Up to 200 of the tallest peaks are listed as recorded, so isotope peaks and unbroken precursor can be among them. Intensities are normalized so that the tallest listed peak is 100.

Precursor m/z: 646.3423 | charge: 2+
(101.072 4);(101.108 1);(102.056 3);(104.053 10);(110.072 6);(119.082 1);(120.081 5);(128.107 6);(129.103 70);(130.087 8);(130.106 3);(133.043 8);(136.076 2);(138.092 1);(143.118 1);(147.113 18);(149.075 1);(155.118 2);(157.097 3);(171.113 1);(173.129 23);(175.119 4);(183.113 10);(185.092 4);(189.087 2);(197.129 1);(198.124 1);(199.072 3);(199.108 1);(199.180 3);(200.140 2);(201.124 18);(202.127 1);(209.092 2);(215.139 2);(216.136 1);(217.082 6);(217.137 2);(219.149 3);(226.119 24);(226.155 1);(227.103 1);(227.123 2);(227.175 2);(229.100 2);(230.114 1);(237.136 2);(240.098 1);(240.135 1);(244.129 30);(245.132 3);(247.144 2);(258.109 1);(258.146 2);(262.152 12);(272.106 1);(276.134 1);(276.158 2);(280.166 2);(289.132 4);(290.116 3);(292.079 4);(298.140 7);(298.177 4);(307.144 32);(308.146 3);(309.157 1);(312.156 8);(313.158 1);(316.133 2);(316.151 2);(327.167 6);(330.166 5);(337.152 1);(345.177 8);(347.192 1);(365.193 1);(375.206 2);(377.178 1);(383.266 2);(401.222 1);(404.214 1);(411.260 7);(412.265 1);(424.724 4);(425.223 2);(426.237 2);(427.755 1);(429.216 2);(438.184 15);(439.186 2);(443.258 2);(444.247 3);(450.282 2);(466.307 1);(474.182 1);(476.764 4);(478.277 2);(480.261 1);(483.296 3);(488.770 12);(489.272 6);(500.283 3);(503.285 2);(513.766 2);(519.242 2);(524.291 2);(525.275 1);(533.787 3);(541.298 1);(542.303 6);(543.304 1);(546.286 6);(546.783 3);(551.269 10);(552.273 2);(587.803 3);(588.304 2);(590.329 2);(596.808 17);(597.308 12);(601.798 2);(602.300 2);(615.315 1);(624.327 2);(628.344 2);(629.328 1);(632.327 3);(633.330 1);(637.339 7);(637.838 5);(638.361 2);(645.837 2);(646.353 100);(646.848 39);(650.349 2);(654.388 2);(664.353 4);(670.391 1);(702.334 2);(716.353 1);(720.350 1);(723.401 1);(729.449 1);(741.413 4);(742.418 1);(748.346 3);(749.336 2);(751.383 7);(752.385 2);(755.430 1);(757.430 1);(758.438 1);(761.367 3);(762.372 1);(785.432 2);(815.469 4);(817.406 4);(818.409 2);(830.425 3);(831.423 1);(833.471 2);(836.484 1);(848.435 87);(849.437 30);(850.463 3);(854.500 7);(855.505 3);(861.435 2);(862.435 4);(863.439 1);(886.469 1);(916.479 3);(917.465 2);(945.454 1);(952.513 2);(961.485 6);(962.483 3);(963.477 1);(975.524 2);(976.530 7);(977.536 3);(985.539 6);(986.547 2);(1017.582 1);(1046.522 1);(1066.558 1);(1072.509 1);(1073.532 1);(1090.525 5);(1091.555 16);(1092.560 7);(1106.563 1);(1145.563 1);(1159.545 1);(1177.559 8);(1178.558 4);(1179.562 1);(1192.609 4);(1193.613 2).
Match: VTDKPSLLMC(+57.02)K
ID confidence: 0.99
Modifications: carbamidomethylation on C10
Chemical formula: C55H98N14O17S2
Calculated monoisotopic mass: 1290.6676 Da
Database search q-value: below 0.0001
Source protein: Transketolase (tkt, A0A6L9JJE9)
Annotated peaks: 848.44: y7, 129.10: y1-H2O, 307.14: y2, 849.44: y7 M+1, 244.13: internal-DK, 173.13: a2, 201.12: b2, 147.11: y1, 596.81: y10^2, 1091.56: y9, 438.18: y3, 488.77: y8^2, 597.31: y10^2 M+1, 104.05: imm(M), 183.11: b2-H2O, 551.27: y4, 133.04: imm(C(cam)), 130.09: y1-NH3, 345.18: internal-TDK, 637.34: p-H2O^2, 1092.56: y9 M+1, 854.50: b8, 298.14: b3-H2O, 411.26: internal-PSLL, 976.53: y8, 751.38: y6, 327.17: internal-TDK-H2O, 542.30: internal-PSLLM, 217.08: internal-TD, 546.29: y9^2, 489.27: y8^2 M+1, 985.54: b9, 637.84: p-H2O^2 M+1, 298.18: internal-PSL, 424.72: y7^2, 1192.61: y10, 185.09: internal-PS, 289.13: y2-H2O, 292.08: internal-MC(+57.02), 741.41: b7, 664.35: y5, 830.43: y7-H2O, 977.54: y8 M+1, 245.13: internal-LM, 587.80: y10-H2O^2, 130.11: y1-H2O M+1, 157.10: internal-PS-CO, 546.78: y9^2 M+1, 444.25: b4, 199.18: internal-LL-CO, 855.51: b8 M+1, 199.07: internal-TD-H2O, 308.15: y2 M+1, 290.12: y2-NH3, 280.17: internal-PSL-H2O, 986.55: b9 M+1, 227.18: internal-LL, 1193.61: y10 M+1, 702.33: internal-PSLLMC(+57.02), 316.15: b3, 189.09: internal-TD-CO, 588.30: y10-H2O^2 M+1, 752.39: y6 M+1, 426.24: b4-H2O, 439.19: y3 M+1, 217.14: internal-LM-CO, 425.22: y7^2 M+1, 552.27: y4 M+1, 226.16: internal-KP, 541.30: b5, 831.42: y7-H2O M+1, 480.26: y8-NH3^2, 543.30: internal-PSLLM M+1, 101.11: imm(K), 1145.56: b10, 836.48: b8-H2O, 202.13: b2 M+1, 412.27: internal-PSLL M+1, 216.14: internal-DK-CO, 742.42: b7 M+1, 723.40: b7-H2O, 427.76: b8^2
Probable second peptide in the scan: ISELSEEQIDK (2+, m/z 645.82): 330.17: b3, 503.29: y4, 632.33: y5, 761.37: y6, 961.49: y8, 1090.53: y9, 1177.56: y10

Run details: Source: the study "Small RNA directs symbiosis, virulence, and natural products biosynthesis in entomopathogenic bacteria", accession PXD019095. The sample material stems from Photorhabdus laumondii. The protein sample was treated with trypsin for digestion. The instrument used was Q Exactive.